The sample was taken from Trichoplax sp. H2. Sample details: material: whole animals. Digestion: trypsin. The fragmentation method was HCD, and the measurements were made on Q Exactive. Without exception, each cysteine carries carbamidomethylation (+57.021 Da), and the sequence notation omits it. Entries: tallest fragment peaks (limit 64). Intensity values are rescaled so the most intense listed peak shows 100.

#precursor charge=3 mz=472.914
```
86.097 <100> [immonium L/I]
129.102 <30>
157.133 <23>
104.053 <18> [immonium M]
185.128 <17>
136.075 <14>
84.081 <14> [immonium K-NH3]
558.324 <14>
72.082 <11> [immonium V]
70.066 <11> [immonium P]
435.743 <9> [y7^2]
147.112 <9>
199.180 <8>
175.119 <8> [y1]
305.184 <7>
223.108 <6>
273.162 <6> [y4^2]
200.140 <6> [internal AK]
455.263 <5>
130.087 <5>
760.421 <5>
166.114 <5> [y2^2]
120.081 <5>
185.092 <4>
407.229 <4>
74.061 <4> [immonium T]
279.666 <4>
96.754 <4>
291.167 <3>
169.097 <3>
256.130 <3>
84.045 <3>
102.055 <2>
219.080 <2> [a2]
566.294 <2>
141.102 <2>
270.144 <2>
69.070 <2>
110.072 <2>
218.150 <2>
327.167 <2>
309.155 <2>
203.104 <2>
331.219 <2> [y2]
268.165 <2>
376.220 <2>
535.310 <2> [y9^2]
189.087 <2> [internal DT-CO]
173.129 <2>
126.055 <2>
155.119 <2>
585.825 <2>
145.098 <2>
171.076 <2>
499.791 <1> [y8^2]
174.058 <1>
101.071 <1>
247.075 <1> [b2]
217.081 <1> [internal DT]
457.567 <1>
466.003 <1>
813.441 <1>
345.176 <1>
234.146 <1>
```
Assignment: MDTAKPIDVDRR
How sure: secure
Mods: none
Monoisotopic mass: 1415.7191 Da
Share of listed intensity explained: 48%
Protein match: EF-hand domain-containing family member C2 (TRIADDRAFT_56103, B3RTZ8)
Position in protein: 439-450